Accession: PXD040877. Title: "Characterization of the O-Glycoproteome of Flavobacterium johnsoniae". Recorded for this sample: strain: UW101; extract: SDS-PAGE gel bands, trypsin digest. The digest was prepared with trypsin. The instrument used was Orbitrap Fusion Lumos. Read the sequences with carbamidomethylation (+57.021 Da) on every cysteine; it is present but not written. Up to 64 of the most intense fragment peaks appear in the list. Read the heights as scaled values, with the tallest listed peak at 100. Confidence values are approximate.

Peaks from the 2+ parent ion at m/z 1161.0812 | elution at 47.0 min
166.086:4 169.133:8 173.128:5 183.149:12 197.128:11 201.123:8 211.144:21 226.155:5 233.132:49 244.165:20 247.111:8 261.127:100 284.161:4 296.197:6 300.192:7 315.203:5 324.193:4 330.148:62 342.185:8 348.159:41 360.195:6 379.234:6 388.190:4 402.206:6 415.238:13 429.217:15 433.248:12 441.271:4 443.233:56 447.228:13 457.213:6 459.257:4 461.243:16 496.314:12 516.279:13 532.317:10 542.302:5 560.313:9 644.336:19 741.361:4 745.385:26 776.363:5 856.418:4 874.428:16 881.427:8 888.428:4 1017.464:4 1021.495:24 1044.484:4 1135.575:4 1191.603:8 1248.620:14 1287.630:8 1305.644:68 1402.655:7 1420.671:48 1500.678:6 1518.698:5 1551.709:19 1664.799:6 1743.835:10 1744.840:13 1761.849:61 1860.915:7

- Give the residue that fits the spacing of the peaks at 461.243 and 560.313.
  The two peaks differ by 99.070; this matches valine (V), residue mass 99.068.

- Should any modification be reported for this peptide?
  Yes, it is modified: oxidation on M1 and deamidation on N9.

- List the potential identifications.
  M(+15.99)LSIVPLMN(+0.98)GGGLFETGAGGSAPK
Match probability: 99%
Next best: none close

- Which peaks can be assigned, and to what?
  LS-CO internal at 173.128; PL-CO internal at 183.149; b2-CH4SO+ at 197.128; LS internal at 201.123; PL internal at 211.144; y2-H2O+ at 226.155; a2+ at 233.132; y2+ at 244.165; b2+ at 261.127; b3-CH4SO+ at 284.161; SIV internal at 300.192; y3+ at 315.203; b3-H2O+ at 330.148; PLM internal at 342.185; b3+ at 348.159; a4+ at 433.248; b4-H2O+ at 443.233; GLFE internal at 447.228; PLMN(+0.98) internal at 457.213; y5+ at 459.257; b4+ at 461.243; b5-CH4SO+ at 496.314; y6+ at 516.279; a5+ at 532.317; b5-H2O+ at 542.302; b5+ at 560.313; y8+ at 644.336; y9+ at 745.385; y17++ at 776.363; y10-H2O+ at 856.418; y10+ at 874.428; y19++ at 881.427; y11+ at 1021.495; y13+ at 1191.603; y14+ at 1248.620; y15-H2O+ at 1287.630; y15+ at 1305.644; y16-H2O+ at 1402.655; y16+ at 1420.671; y17+ at 1551.709; y18+ at 1664.799; y19-H2O+ at 1743.835; y19-H2O+ M+1 at 1744.840; y19+ at 1761.849; y20+ at 1860.915

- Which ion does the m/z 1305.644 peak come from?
  Ion: y15+. m/z: 1305.644. Corresponds to the last 15 residues (GGGLFETGAGGSAPK), charge 1+.

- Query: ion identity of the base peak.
  Peak m/z 261.127 -> b2+: the first 2 residues (ML), charge 1+.